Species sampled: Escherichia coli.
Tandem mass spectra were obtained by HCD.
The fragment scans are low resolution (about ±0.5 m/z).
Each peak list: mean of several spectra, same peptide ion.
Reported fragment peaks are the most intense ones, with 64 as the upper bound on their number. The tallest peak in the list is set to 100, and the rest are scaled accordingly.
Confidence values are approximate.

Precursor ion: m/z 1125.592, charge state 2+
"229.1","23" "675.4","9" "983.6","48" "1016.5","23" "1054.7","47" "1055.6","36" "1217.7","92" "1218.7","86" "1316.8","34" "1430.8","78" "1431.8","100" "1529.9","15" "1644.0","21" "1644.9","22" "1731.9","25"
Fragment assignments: 1217.7 [y11] | 1218.7 [y11 isotope] | 1430.8 [y13] | 983.6 [y9] | 1054.7 [y10] | 1055.6 [y10 isotope] | 1316.8 [y12] | 229.1 [b2] | 1016.5 [b9-NH3] | 1644.9 [y15 isotope] | 1644.0 [y15] | 1529.9 [y14]
Match: EVYQSNVNVYASLLQAQPVK
Reliability: high
Next best: none
Mods: none